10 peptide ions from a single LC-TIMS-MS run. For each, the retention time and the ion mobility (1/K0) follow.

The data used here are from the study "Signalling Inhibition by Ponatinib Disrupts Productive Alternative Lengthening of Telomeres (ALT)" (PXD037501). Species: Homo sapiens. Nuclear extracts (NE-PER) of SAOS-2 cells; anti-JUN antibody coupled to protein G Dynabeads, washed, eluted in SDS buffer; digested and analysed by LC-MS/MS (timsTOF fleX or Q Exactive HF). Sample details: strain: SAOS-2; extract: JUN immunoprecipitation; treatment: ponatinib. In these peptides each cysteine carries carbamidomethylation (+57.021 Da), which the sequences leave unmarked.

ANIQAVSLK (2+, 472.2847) RT 26.2 min; 1/K0 = 0.785
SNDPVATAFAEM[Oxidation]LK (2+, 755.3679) RT 60.0 min; 1/K0 = 0.964
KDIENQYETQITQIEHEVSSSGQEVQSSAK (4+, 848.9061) RT 69.8 min; 1/K0 = 0.830
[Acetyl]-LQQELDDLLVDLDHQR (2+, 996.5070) RT 85.3 min; 1/K0 = 1.171
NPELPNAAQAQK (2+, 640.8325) RT 21.4 min; 1/K0 = 0.897
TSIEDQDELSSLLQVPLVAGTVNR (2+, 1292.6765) RT 85.4 min; 1/K0 = 1.262
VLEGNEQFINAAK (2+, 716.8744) RT 37.7 min; 1/K0 = 0.941
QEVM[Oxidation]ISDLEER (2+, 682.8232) RT 36.8 min; 1/K0 = 0.938
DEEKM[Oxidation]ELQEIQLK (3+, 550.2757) RT 35.4 min; 1/K0 = 0.761
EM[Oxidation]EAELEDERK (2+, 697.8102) RT 12.6 min; 1/K0 = 0.917